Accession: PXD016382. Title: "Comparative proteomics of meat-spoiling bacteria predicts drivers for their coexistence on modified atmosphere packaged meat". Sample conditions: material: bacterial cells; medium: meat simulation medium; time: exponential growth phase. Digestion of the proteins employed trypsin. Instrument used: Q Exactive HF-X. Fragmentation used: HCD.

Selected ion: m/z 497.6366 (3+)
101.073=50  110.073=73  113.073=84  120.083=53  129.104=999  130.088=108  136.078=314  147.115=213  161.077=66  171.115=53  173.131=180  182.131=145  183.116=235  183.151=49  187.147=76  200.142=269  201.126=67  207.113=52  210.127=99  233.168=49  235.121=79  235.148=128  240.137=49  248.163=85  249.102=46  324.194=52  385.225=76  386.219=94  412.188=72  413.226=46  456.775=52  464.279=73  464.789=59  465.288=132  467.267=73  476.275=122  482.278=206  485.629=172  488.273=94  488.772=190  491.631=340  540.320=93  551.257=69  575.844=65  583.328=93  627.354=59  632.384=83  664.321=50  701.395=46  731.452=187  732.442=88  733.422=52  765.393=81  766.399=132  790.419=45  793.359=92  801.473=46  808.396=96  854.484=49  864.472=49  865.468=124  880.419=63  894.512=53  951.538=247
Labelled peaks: [(101.073, "a1"), (110.073, "H immonium"), (129.104, "y1-H2O"), (130.088, "y1-NH3"), (147.115, "y1"), (200.142, "a2"), (210.127, "b2-H2O"), (248.163, "y2"), (324.194, "b3-NH3"), (385.225, "y3"), (467.267, "y9-H2O 2+"), (476.275, "y9 2+"), (482.278, "y4"), (491.631, "prec-H2O 3+"), (540.320, "y10 2+"), (575.844, "y11 2+"), (583.328, "y5"), (632.384, "y12 2+"), (854.484, "y8"), (951.538, "y9")]
Call: QVLAKPGTITPHTK (firm)
Mods: none | Chemical formula: C67H115N19O19 | Calculated mass: 1489.8617 Da | Precursor mass error: +17.6 ppm | Explained intensity: 46% | Taxon: Carnobacterium maltaromaticum | Observed mass: 1489.888 Da | Specificity: one end was not made by the enzyme | Stretches of unproven order: Q1-V2, G7-I9